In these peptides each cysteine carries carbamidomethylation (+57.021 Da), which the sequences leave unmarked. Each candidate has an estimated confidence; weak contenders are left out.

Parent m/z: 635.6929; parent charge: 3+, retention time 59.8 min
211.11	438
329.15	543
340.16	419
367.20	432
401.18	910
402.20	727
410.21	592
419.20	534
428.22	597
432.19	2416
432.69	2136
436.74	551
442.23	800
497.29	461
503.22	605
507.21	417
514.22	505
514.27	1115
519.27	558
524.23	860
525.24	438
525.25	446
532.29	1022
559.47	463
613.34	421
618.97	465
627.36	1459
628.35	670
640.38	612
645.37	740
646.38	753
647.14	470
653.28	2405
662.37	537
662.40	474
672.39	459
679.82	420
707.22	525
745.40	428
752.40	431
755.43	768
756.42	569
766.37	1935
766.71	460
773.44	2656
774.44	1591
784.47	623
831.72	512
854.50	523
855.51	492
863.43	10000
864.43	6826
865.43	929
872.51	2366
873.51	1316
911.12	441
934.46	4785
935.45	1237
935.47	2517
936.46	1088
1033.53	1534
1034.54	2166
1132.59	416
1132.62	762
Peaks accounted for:
432.19	y6²⁺
436.74	b8²⁺
507.21	y3-NH3
514.27	b5-H2O
524.23	y3
532.29	b5
627.36	b6-H2O or b12²⁺
645.37	b6
653.28	y4
745.40	a7
755.43	b7-H2O
766.37	y5
773.44	b7
774.44	b7 isotope
854.50	b8-H2O
863.43	y6
864.43	y6 isotope
872.51	b8
873.51	b8 isotope
934.46	y7
935.45	y7 isotope
1033.53	y8
1132.62	y9
Likeliest peptide: FALISLQVVAPLEYWR, probability 99%
Mods: none
Molecular formula: C93H141N21O22
Mass error: +0.5 ppm
Explained intensity: 63%
Cleavages seen: 9 of 15
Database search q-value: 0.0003
Order taken from the database: F1-S5, Y14-R16

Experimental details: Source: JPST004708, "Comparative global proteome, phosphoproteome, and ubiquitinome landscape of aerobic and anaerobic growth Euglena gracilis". Sample species: Euglena gracilis. Sample conditions: strain: NIES-48; material: cells; treatment: aerobic; medium: nitrogen-free modified Cramer-Myers medium pH 3.5; extract: K-epsilon-GG ubiquitin remnant peptide enrichment; method: timsTOF HT, 60 min gradient, DDA. Peptides were produced with trypsin as the protease. Fragment tolerance: 0.5 m/z.